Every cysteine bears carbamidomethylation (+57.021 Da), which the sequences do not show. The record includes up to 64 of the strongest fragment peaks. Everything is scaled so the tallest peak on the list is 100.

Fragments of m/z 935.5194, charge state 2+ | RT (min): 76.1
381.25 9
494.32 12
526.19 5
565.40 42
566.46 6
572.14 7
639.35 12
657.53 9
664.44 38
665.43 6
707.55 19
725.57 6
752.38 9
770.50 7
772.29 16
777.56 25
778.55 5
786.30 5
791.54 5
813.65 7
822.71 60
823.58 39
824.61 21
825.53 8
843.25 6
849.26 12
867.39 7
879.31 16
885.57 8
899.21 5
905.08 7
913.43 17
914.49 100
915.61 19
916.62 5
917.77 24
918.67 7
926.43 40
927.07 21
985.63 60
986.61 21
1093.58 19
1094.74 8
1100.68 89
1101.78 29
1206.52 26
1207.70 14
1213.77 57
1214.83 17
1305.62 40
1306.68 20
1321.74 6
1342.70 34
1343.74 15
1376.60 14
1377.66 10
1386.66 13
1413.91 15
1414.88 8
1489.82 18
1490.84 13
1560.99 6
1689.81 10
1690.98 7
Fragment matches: {"381.25": "y3", "494.32": "y4", "565.40": "y5", "566.46": "y5 isotope", "639.35": "b6-H2O", "657.53": "b6", "664.44": "y6", "665.43": "y6 isotope", "707.55": "y13^2", "752.38": "b7-H2O", "770.50": "b7", "777.56": "y7", "778.55": "y7 isotope", "813.65": "y15-H2O^2", "822.71": "y15^2", "867.39": "b8-H2O", "879.31": "y16^2", "885.57": "b8", "914.49": "y8", "915.61": "y8 isotope", "926.43": "precursor-H2O^2", "985.63": "y9", "986.61": "y9 isotope", "1093.58": "b10", "1094.74": "b10 isotope", "1100.68": "y10", "1101.78": "y10 isotope", "1206.52": "b11", "1207.70": "b11 isotope", "1213.77": "y11", "1214.83": "y11 isotope", "1305.62": "b12", "1306.68": "b12 isotope", "1342.70": "y12", "1343.74": "y12 isotope", "1413.91": "y13", "1414.88": "y13 isotope", "1489.82": "b14", "1490.84": "b14 isotope", "1560.99": "b15", "1689.81": "b16", "1690.98": "b16 isotope"}
Potential peptides:
- ILTEAEIDAHLVALAER(+6) - 0.99
PTMs: a heavy SILAC label on R17
Precursor mass error: -3.2 ppm
Matched intensity: 79%
Backbone bonds with an ion: 15 of 16
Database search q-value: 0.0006
Protein: Proteasome subunit alpha type-6 (Psma6, Q9QUM9)
Location: 229-245
Precursor neutral mass: 1869.024 Da
Residues whose order the peaks leave open: T3-E4

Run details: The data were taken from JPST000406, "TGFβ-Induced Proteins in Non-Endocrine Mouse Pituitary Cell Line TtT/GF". Sample origin: Mus musculus. Experimental condition: strain: TtT/GF; material: cultured cells; silac mix: vehicle (light) and SB431542 TGFβ receptor I inhibitor (heavy); fraction: fraction 3. The digest was prepared with trypsin. Measurements were performed with LTQ Orbitrap as the instrument. Expect fragment mass errors of up to 0.5 m/z.